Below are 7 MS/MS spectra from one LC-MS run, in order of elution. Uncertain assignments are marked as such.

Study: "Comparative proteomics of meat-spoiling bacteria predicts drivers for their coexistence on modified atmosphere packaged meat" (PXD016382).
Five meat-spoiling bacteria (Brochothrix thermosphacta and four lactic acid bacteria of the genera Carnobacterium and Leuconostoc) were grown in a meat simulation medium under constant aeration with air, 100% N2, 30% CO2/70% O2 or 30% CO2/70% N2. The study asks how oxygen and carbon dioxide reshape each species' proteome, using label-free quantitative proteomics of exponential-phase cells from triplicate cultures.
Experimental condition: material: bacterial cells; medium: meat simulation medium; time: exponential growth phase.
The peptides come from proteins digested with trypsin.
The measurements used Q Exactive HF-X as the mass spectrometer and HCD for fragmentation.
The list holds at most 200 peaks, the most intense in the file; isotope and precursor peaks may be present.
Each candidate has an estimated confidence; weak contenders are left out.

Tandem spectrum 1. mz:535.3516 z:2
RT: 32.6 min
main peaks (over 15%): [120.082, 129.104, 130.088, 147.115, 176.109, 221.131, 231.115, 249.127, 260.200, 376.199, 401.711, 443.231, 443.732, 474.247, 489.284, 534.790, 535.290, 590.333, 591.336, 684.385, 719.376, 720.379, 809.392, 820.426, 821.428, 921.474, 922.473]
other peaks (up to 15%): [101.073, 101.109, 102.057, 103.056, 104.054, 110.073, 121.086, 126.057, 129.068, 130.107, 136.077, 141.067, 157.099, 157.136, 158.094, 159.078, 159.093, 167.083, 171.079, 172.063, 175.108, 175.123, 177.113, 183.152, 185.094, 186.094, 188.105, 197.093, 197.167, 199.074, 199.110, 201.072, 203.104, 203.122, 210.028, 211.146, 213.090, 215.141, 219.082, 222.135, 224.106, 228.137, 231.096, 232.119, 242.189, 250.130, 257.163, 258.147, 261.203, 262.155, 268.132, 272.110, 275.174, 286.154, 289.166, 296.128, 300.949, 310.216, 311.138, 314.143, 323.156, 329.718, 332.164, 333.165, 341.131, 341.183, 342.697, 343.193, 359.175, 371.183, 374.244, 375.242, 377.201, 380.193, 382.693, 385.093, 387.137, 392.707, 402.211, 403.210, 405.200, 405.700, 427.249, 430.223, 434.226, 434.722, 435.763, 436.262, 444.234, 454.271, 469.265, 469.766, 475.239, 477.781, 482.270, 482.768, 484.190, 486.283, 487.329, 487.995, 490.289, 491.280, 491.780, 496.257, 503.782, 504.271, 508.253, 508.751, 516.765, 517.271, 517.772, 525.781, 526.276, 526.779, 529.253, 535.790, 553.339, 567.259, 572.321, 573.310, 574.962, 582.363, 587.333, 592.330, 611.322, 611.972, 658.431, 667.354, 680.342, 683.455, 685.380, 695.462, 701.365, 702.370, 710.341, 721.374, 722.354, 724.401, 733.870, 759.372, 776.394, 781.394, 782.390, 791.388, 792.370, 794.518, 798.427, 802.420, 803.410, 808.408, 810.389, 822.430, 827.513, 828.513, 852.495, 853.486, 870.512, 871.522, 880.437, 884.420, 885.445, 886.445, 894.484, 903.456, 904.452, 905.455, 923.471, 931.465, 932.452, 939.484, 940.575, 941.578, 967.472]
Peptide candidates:
1. KIGSPVIVQK via the M+1 peak (80%)
2. something else (20%)
Peak identities: 147.115: y1; 275.174: y2; 374.244: y3; 487.329: y4; 683.455: y6; 827.513: y8; 242.189: b2; 582.363: b6; 695.462: b7; 794.518: b8; 129.104: y1-H2O; 130.088: y1-NH3; 257.163: y2-H2O; 258.147: y2-NH3; 101.109: a1; 101.073: immonium Q; 130.107: y1-H2O M+1; 828.513: y8 M+1

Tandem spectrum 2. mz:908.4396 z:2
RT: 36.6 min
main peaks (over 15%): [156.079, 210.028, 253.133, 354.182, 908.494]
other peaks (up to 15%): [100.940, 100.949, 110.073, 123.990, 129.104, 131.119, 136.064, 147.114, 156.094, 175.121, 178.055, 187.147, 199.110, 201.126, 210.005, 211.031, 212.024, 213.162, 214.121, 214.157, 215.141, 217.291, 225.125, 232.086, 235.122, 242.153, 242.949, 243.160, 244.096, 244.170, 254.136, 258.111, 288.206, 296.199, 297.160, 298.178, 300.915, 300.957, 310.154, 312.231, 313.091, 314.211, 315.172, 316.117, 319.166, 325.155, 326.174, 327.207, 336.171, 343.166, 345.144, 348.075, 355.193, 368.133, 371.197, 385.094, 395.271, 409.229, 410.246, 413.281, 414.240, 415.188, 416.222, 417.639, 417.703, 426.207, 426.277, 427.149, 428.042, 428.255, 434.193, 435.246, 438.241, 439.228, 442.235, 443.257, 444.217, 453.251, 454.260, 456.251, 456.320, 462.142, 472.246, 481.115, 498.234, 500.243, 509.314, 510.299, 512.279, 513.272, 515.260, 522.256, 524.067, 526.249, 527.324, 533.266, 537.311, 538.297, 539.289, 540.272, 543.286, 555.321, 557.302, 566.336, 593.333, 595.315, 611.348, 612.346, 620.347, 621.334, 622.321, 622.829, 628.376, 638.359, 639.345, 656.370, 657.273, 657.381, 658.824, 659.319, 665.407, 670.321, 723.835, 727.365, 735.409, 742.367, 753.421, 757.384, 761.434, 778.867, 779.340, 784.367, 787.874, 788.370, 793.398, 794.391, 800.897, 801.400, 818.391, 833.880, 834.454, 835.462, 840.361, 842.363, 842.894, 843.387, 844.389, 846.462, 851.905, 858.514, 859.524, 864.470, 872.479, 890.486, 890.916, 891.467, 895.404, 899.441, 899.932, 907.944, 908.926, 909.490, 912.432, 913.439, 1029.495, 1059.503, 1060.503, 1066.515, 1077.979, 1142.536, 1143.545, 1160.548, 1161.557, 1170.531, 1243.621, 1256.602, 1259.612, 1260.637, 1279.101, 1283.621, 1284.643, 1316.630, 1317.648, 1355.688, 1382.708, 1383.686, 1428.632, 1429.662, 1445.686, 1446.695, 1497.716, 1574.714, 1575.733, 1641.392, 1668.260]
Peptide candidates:
1. LQEEGVTFQNHVN[+0.9840]GDK (90%)
Peak identities: 147.114: y1; 319.166: y3; 434.193: y4; 533.266: y5; 670.321: y6; 784.367: y7; 912.432: y8; 1059.503: y9; 1160.548: y10; 1259.612: y11; 1316.630: y12; 658.824: y12^2; 1445.686: y13; 1574.714: y14; 787.874: y14^2; 851.905: y15^2; 242.153: b2; 371.197: b3; 500.243: b4; 757.384: b7; 1283.621: b11; 1382.708: b12; 1497.716: b13; 129.104: y1-H2O; 515.260: y5-H2O; 895.404: y8-NH3; 1142.536: y10-H2O; 778.867: y14-H2O^2; 842.894: y15-H2O^2; 843.387: y15-NH3^2; 225.125: b2-NH3; 214.157: a2; 472.246: a4; 899.441: parent-H2O^2; 110.073: immonium H; 659.319: y12^2 M+1; 788.370: y14^2 M+1; 1060.503: y9 M+1; 1143.545: y10-H2O M+1; 1161.557: y10 M+1; 1446.695: y13 M+1

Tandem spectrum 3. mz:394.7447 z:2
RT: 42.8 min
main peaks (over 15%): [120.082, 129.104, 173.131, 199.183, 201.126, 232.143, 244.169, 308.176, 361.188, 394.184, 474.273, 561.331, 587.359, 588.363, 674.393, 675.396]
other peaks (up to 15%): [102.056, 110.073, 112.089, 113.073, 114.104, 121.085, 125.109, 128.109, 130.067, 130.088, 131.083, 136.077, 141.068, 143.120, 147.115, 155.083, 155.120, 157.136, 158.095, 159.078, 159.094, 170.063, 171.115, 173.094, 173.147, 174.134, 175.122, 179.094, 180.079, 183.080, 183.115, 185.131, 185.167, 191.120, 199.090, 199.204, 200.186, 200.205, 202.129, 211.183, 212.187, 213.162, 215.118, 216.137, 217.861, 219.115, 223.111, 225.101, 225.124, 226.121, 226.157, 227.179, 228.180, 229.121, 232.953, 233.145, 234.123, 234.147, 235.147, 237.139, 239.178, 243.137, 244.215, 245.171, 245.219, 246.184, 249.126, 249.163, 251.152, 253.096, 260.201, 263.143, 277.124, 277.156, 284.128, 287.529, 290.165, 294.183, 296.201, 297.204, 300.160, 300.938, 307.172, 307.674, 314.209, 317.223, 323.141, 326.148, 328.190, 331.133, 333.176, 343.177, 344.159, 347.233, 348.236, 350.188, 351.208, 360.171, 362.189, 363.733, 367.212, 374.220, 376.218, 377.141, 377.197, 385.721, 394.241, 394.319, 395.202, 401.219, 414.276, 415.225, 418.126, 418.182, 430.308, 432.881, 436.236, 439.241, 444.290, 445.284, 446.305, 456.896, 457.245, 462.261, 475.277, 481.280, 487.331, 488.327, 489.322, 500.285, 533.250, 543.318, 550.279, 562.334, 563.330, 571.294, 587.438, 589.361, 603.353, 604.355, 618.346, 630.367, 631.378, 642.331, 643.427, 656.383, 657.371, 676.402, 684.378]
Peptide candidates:
1. ISLLEGR via the M+1 peak (99%)
Peak identities: 175.122: y1; 232.143: y2; 361.188: y3; 474.273: y4; 587.359: y5; 294.183: y5^2; 674.393: y6; 201.126: b2; 314.209: b3; 158.095: y1-NH3; 215.118: y2-NH3; 343.177: y3-H2O; 344.159: y3-NH3; 457.245: y4-NH3; 656.383: y6-H2O; 657.371: y6-NH3; 183.115: b2-H2O; 296.201: b3-H2O; 173.131: a2; 394.241: parent^2; 300.160: int(LEG); 102.056: immonium E; 112.089: immonium R-NH3; 174.134: a2 M+1; 202.129: b2 M+1; 233.145: y2 M+1; 297.204: b3-H2O M+1; 362.189: y3 M+1; 475.277: y4 M+1; 588.363: y5 M+1; 589.361: y5 M+2; 675.396: y6 M+1; 676.402: y6 M+2

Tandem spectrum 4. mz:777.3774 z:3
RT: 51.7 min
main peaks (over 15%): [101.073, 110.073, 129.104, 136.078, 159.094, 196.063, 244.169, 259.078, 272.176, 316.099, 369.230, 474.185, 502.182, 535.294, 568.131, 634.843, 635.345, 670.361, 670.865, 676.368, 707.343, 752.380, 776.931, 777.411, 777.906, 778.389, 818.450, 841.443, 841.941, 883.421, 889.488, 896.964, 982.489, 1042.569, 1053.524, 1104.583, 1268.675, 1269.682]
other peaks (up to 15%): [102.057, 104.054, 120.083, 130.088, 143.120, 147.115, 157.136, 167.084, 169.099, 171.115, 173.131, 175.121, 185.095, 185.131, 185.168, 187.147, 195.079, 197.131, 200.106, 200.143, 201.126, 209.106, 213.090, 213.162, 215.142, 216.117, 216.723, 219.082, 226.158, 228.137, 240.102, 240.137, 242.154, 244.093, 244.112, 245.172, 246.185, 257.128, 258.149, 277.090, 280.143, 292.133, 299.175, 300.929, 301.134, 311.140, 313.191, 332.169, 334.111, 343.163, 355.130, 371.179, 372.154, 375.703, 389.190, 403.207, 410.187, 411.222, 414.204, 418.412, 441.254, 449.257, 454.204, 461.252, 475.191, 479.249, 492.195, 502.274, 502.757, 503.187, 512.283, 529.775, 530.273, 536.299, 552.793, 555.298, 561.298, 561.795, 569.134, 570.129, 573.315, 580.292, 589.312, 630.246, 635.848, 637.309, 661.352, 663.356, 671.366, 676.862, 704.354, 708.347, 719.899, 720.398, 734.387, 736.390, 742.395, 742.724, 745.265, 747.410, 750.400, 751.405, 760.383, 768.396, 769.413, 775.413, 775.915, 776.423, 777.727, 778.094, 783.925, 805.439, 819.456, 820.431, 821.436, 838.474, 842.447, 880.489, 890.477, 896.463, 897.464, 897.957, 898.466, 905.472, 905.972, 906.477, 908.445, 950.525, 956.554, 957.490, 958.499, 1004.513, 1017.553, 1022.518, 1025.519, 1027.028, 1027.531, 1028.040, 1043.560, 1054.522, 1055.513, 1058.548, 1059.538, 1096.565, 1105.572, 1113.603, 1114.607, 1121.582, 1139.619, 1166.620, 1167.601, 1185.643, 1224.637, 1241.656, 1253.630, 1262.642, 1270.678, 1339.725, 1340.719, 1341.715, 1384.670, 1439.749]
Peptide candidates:
1. EM[+15.9949]GWQDQVAPLTHIGDYQPK via the M+1 peak (99%)
Peak identities: 147.115: y1; 244.169: y2; 535.294: y4; 707.343: y6; 820.431: y7; 957.490: y8; 479.249: y8^2; 1058.548: y9; 529.775: y9^2; 1268.675: y11; 634.843: y11^2; 1339.725: y12; 670.361: y12^2; 719.899: y13^2; 783.925: y14^2; 841.443: y15^2; 905.472: y16^2; 1027.028: y18^2; 277.090: b2; 334.111: b3; 129.104: y1-H2O; 130.088: y1-NH3; 226.158: y2-H2O; 661.352: y12-H2O^2; 775.413: y14-NH3^2; 896.463: y16-H2O^2; 896.964: y16-NH3^2; 213.090: b2-CH4SO; 259.078: b2-H2O; 316.099: b3-H2O; 502.182: b4-H2O; 630.246: b5-H2O; 745.265: b6-H2O; 102.057: a1; 299.175: int(QVA); 343.163: int(DQV); 372.154: int(QDQ); 414.204: int(DQVA); 449.257: int(PLTH); 101.073: immonium Q; 104.054: immonium M; 110.073: immonium H; 136.078: immonium Y; 159.094: immonium W; 245.172: y2 M+1; 503.187: b4-H2O M+1; 530.273: y9^2 M+1; 536.299: y4 M+1; 635.345: y11^2 M+1; 635.848: y11^2 M+2; 670.865: y12^2 M+1; 671.366: y12^2 M+2; 708.347: y6 M+1; 720.398: y13^2 M+1; 775.915: y14-NH3^2 M+1; 776.423: y14-NH3^2 M+2; 821.436: y7 M+1; 841.941: y15^2 M+1; 842.447: y15^2 M+2; 897.464: y16-NH3^2 M+1; 905.972: y16^2 M+1; 906.477: y16^2 M+2; 958.499: y8 M+1; 1027.531: y18^2 M+1; 1028.040: y18^2 M+2; 1269.682: y11 M+1; 1270.678: y11 M+2; 1340.719: y12 M+1; 1341.715: y12 M+2

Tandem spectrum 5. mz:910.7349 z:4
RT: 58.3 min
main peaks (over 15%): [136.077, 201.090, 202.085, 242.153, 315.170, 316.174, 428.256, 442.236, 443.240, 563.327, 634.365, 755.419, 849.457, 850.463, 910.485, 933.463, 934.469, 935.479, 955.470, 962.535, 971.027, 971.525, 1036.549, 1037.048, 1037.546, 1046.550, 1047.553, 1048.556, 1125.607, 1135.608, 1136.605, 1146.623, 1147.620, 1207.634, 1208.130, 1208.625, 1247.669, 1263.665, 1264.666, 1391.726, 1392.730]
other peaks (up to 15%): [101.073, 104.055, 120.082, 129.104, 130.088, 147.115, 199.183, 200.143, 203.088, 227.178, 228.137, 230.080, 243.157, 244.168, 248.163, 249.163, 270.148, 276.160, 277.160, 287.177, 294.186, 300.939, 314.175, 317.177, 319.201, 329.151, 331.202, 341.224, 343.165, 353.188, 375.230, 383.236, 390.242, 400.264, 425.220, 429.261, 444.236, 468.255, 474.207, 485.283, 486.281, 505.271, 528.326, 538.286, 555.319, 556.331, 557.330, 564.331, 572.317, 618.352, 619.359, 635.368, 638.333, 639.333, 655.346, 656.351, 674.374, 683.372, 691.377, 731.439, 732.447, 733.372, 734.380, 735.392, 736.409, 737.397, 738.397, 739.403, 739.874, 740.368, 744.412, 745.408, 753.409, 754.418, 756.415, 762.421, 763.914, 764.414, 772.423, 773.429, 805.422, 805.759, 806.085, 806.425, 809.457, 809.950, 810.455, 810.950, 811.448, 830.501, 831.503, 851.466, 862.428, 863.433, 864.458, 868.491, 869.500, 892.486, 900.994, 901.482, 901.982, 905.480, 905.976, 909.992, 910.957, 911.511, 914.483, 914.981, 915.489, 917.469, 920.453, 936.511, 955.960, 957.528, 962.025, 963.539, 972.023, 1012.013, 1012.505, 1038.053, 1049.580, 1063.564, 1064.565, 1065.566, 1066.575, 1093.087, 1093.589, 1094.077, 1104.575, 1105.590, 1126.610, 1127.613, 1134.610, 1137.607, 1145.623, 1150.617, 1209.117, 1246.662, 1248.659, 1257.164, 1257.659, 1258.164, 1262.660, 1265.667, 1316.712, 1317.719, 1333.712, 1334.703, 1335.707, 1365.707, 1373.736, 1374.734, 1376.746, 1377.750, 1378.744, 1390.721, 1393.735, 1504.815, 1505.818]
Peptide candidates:
1. STTINHIIGELHPQQGTIMLNDVYLSQAPTAFK via the M+2 peak (90%)
Peak identities: 147.115: y1; 294.186: y2; 563.327: y5; 634.365: y6; 762.421: y7; 849.457: y8; 962.535: y9; 1125.607: y10; 1150.617: y31^3; 1316.712: b12; 914.483: b17^2; 971.027: b18^2; 1036.549: b19^2; 1093.087: b20^2; 1207.634: b22^2; 805.422: b22^3; 1257.164: b23^2; 129.104: y1-H2O; 130.088: y1-NH3; 277.160: y2-NH3; 744.412: y7-H2O; 1104.575: y20-NH3^2; 905.480: b17-H2O^2; 962.025: b18-H2O^2; 270.148: int(APT); 329.151: int(NDV); 343.165: int(LND); 442.236: int(LNDV); 474.207: int(MLND); 101.073: immonium Q; 104.055: immonium M; 120.082: immonium F; 136.077: immonium Y; 564.331: y5 M+1; 635.368: y6 M+1; 805.759: b22^3 M+1; 850.463: y8 M+1; 851.466: y8 M+2; 905.976: b17-H2O^2 M+1; 914.981: b17^2 M+1; 915.489: b17^2 M+2; 963.539: y9 M+1; 971.525: b18^2 M+1; 972.023: b18^2 M+2; 1037.048: b19^2 M+1; 1037.546: b19^2 M+2; 1038.053: b19^2 M+3; 1093.589: b20^2 M+1; 1126.610: y10 M+1; 1127.613: y10 M+2; 1208.130: b22^2 M+1; 1208.625: b22^2 M+2; 1209.117: b22^2 M+3; 1257.659: b23^2 M+1; 1258.164: b23^2 M+2; 1317.719: b12 M+1

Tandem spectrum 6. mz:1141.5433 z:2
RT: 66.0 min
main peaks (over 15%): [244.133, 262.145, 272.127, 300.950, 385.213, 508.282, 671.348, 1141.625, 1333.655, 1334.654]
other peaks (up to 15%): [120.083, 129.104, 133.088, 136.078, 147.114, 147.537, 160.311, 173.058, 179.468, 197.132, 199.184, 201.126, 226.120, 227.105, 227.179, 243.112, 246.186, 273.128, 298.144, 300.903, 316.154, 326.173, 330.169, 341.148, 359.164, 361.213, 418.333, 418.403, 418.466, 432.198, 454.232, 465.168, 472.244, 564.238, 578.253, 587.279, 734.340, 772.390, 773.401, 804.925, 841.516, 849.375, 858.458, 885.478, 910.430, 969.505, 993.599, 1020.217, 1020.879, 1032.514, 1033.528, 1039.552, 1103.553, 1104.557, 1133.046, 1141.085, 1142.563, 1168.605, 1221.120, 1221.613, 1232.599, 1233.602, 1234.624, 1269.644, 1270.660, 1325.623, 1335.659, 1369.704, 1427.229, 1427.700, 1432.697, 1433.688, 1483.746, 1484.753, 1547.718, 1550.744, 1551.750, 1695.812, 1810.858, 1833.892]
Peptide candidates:
1. DGVISDFDVTEAM[+15.9949]LTYFVDK via the M+1 peak (99%)
Peak identities: 147.114: y1; 262.145: y2; 361.213: y3; 508.282: y4; 671.348: y5; 772.390: y6; 885.478: y7; 1032.514: y8; 1103.553: y9; 1232.599: y10; 1333.655: y11; 1432.697: y12; 1547.718: y13; 173.058: b2; 272.127: b3; 385.213: b4; 472.244: b5; 587.279: b6; 734.340: b7; 849.375: b8; 129.104: y1-H2O; 1039.552: y9-CH4SO; 1168.605: y10-CH4SO; 1269.644: y11-CH4SO; 1483.746: y13-CH4SO; 454.232: b5-H2O; 244.133: a3; 201.126: int(IS); 298.144: int(ISD-H2O); 316.154: int(ISD); 330.169: int(VTE); 465.168: int(SDFD); 120.083: immonium F; 136.078: immonium Y; 273.128: b3 M+1; 1104.557: y9 M+1; 1233.602: y10 M+1; 1334.654: y11 M+1; 1335.659: y11 M+2; 1433.688: y12 M+1; 1484.753: y13-CH4SO M+1

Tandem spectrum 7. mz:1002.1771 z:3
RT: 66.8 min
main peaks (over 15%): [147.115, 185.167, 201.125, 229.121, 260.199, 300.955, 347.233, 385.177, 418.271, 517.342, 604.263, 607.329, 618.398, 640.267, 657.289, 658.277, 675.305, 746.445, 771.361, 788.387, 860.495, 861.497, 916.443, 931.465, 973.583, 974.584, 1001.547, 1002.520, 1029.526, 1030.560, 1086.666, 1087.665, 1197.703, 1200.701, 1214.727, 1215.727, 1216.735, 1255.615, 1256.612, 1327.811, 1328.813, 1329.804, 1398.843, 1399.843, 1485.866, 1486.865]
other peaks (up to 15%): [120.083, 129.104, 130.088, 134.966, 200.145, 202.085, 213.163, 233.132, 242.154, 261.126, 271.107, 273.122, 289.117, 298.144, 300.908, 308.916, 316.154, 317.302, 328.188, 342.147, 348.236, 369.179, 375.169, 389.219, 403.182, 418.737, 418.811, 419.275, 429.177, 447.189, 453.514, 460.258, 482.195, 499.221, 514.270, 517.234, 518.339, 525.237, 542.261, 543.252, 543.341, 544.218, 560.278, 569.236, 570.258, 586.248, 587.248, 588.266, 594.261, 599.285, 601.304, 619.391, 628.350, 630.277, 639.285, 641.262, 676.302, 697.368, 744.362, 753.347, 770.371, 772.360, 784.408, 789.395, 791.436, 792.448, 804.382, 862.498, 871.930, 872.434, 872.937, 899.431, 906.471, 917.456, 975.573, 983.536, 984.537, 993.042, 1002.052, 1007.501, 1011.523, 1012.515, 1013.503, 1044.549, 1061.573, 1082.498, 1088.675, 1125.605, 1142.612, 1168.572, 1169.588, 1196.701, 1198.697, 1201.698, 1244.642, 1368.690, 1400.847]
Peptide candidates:
1. LVADMSSNILAEP[+15.9949]YNISDFDAIFAGGQK via the M+2 peak (80%)
2. LVADM[+15.9949]SSNILAEPYNISDFDAIFAGGQK via the M+2 peak (10%)
The peaks do not settle the modification site.
Peak identities, taking the likeliest candidate: 147.115: y1; 389.219: y4; 460.258: y5; 607.329: y6; 791.436: y8; 906.471: y9; 1168.572: y11; 1255.615: y12; 1368.690: y13; 213.163: b2; 931.465: b9; 1044.549: b10; 1244.642: b12; 129.104: y1-H2O; 130.088: y1-NH3; 599.285: b6-H2O; 185.167: a2; 120.083: immonium F; 1256.612: y12 M+1